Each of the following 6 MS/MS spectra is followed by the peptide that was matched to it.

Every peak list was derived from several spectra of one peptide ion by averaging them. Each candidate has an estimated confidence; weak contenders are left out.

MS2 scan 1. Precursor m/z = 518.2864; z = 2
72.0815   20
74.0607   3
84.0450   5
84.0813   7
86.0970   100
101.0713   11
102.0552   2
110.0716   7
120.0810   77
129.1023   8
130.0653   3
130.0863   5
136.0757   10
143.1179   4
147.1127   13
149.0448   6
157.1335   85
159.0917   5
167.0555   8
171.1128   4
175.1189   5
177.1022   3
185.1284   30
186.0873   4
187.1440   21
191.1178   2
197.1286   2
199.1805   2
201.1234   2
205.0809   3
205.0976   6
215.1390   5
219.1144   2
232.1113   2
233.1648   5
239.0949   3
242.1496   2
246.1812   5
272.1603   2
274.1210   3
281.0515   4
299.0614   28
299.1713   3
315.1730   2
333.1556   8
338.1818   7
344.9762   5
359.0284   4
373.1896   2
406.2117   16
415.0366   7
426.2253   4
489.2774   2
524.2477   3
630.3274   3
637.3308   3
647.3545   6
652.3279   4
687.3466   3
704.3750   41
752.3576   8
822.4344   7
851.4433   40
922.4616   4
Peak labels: y(1) +K at 147.1127, y(2) +V at 246.1812, y(3) +C(+57.02) at 406.2117, y(5) +QL at 647.3545, y(6) +G at 704.3750, y(7) +F at 851.4433, y(7)^2+ at 426.2253, b(2) +AL at 185.1284, y(1)-H2O at 129.1023, y(1)-NH3 at 130.0863, y(5)-NH3 at 630.3274, y(6)-NH3 at 687.3466, a(2) at 157.1335, int(FG-CO) at 177.1022, int(GQ) at 186.0873, int(FG) at 205.0976, int(QL) at 242.1496, int(LC(+57.02)) at 274.1210, int(GQL) at 299.1713, int(FGQ) at 333.1556, int(LC(+57.02)V) at 373.1896, immonium V at 72.0815, immonium Q-NH3 at 84.0450, immonium K-NH3 at 84.0813, immonium L/I at 86.0970, immonium Q at 101.0713, immonium F at 120.0810
Suggested sequence: ALFGQLC(+57.02)VK - 99%

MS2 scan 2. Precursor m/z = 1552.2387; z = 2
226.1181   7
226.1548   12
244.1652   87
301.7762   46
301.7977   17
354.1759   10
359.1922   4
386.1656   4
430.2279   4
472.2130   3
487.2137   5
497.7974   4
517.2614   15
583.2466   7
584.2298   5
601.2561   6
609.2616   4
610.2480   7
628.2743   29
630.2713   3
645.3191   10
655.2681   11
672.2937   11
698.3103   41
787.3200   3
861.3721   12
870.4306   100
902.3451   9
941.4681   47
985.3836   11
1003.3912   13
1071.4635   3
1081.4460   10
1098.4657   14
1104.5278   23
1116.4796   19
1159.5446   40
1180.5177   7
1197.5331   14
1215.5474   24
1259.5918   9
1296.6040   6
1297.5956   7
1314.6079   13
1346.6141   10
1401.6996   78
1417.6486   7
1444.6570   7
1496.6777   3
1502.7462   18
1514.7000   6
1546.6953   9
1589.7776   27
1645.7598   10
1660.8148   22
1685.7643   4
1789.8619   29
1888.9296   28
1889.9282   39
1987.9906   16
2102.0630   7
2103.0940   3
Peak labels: y(2) +PK at 244.1652, y(3) +D at 359.1922, y(4) +A at 430.2279, y(5) +S at 517.2614, y(6) +Q at 645.3191, y(8) +PQ at 870.4306, y(9) +A at 941.4681, y(10) +Y at 1104.5278, y(13) +PSL at 1401.6996, y(14) +T at 1502.7462, y(15) +S at 1589.7776, y(16) +A at 1660.8148, y(17) +E at 1789.8619, y(18) +V at 1888.9296, y(19) +V at 1987.9906, b(4) at 386.1656, b(5) +T at 487.2137, b(6) +N at 601.2561, b(7) +A at 672.2937, b(8) +D at 787.3200, b(9) +D at 902.3451, b(10) +T at 1003.3912, b(11) +L at 1116.4796, b(12) +V at 1215.5474, b(13) +V at 1314.6079, b(15) +EA at 1514.7000, y(2)-H2O at 226.1548, b(6)-H2O at 583.2466, b(6)-NH3 at 584.2298, b(7)-NH3 at 655.2681, b(10)-H2O at 985.3836, b(11)-H2O at 1098.4657, b(12)-H2O at 1197.5331, b(13)-H2O at 1296.6040, b(13)-NH3 at 1297.5956, b(15)-H2O at 1496.6777, int(PQ) at 226.1181, int(PQQ) at 354.1759, y(18) M+1 at 1889.9282
Suggested sequence: AEGQTNADDTLVVEASTPSLYAPQQSADPK - 99%

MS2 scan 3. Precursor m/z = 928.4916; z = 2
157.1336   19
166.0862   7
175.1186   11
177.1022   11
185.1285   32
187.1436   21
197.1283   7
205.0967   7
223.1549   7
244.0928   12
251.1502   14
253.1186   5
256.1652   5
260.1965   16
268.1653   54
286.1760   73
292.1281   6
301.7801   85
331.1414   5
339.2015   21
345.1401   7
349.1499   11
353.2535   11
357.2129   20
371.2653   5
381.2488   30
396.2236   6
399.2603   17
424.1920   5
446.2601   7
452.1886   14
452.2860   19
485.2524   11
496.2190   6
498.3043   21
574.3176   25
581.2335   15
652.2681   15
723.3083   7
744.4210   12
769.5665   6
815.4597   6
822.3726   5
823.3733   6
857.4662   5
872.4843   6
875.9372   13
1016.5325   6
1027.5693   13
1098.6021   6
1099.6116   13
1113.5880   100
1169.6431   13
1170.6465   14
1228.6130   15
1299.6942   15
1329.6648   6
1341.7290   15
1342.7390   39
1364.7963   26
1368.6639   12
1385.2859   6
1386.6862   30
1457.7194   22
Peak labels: y(2) +LK at 260.1965, y(4) +AD at 446.2601, y(5) +Q at 574.3176, y(7) +GI at 744.4210, y(8) +A at 815.4597, y(9) +G at 872.4843, y(11) +SG at 1016.5325, y(12) +P at 1113.5880, y(13) +D at 1228.6130, y(14) +T at 1329.6648, y(15) +G at 1386.6862, y(16) +A at 1457.7194, b(2) +AL at 185.1285, b(3) +T at 286.1760, b(4) +I at 399.2603, y(3)-H2O at 357.2129, y(15)-H2O at 1368.6639, b(3)-H2O at 268.1653, b(4)-H2O at 381.2488, b(5)-H2O at 452.2860, a(2) at 157.1336, a(4) at 371.2653, int(AGTD) at 345.1401
Suggested sequence: ALTIAGTDPSGGAGIQADLK - 99%

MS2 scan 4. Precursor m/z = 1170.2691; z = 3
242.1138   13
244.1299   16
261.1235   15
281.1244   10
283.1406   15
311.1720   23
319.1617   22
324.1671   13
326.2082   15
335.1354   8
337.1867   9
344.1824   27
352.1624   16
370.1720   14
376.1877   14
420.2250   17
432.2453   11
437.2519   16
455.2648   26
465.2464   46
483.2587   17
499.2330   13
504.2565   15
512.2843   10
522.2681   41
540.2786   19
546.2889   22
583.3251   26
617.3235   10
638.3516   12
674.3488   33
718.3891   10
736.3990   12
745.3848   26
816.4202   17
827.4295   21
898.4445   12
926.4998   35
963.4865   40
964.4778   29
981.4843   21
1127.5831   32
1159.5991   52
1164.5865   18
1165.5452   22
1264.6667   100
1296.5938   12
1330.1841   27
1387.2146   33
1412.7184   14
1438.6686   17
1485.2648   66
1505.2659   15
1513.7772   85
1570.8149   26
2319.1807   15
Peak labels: y(3) +DGK at 319.1617, y(4) +I at 432.2453, y(5) +N at 546.2889, y(6) +A at 617.3235, y(7) +G at 674.3488, y(8) +A at 745.3848, y(9) +A at 816.4202, y(10) +F at 963.4865, y(12) +SD at 1165.5452, y(13) +M at 1296.5938, y(15) +AA at 1438.6686, y(23)^2+ at 1159.5991, y(25)^2+ +PI at 1264.6667, y(26)^2+ +M at 1330.1841, y(27)^2+ +N at 1387.2146, y(29)^2+ +PV at 1485.2648, y(30)^2+ +G at 1513.7772, y(34)^3+ at 1127.5831, b(4) at 283.1406, b(5) +S at 370.1720, b(6) +L at 483.2587, b(7) +G at 540.2786, b(9) +PV at 736.3990, b(11) +NM at 981.4843, y(30)-NH3^2+ at 1505.2659, b(5)-H2O at 352.1624, b(6)-H2O at 465.2464, b(7)-H2O at 522.2681, b(9)-H2O at 718.3891, a(6) at 455.2648, a(7) at 512.2843, precursor-NH3^3+ at 1164.5865, int(PGS) at 242.1138, int(PVN) at 311.1720, y(10) M+1 at 964.4778
Suggested sequence: AGPGSLGPVNMPIPVVIDRTVAAMSDFAAGANIDGK - 99%

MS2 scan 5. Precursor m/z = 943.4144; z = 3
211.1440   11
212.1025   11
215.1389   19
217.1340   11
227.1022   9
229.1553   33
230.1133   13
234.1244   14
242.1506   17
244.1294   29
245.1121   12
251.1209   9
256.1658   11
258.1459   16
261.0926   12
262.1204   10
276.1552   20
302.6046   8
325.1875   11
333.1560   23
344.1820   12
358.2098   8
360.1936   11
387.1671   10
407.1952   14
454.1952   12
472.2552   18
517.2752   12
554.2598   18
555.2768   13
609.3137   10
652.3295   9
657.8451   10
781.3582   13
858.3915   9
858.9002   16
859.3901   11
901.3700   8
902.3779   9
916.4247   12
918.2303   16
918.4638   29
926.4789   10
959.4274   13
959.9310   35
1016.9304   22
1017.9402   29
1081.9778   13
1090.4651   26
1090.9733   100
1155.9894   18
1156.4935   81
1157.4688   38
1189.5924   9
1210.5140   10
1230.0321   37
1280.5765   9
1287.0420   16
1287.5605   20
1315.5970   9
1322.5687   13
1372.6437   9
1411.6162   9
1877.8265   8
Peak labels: y(2) +EK at 276.1552, y(3) +M at 407.1952, y(4) +F at 554.2598, y(7) +MSE at 901.3700, y(14)^2+ at 858.3915, y(16)^2+ +SD at 959.4274, y(17)^2+ +D at 1016.9304, y(18)^2+ +F at 1090.4651, y(19)^2+ +M at 1155.9894, y(21)^2+ +N(+0.98)F at 1287.0420, y(22)^2+ +A at 1322.5687, b(3) +ALA at 256.1658, y(2)-H2O at 258.1459, y(5)-H2O^2+ at 333.1560, y(18)-NH3^2+ at 1081.9778, y(14)^2+ M+1 at 858.9002, y(14)^2+ M+2 at 859.3901, y(7) M+1 at 902.3779, y(21)^2+ M+1 at 1287.5605
Suggested sequence: ALAN(+0.98)FMFDSDEAMVRIDMSEFMEK - 90%

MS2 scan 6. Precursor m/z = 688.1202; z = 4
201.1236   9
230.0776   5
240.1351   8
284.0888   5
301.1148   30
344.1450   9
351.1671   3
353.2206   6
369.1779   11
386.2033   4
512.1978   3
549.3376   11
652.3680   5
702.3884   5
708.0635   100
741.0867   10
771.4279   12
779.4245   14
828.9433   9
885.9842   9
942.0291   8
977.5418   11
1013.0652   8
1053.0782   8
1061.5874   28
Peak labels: y(9)^2+ at 549.3376, y(13)^2+ at 771.4279, y(14)^2+ +D at 828.9433, y(16)^2+ +LI at 942.0291, y(17)^2+ +A at 977.5418, y(18)^2+ +A at 1013.0652, y(19)^2+ +P at 1061.5874, y(19)^3+ at 708.0635, y(20)^3+ +V at 741.0867, y(21)^3+ +D at 779.4245, b(3) +AND at 301.1148, y(19)-NH3^2+ at 1053.0782, b(3)-NH3 at 284.0888, b(5)-NH3 at 512.1978, int(ND) at 230.0776, int(PAA) at 240.1351, int(DID) at 344.1450, int(PAAL) at 353.2206
Suggested sequence: ANDIDVPAALIDSEIDVLRRQAAQR - 90%

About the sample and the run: The sample was prepared from Escherichia coli. Fragmentation was carried out by HCD.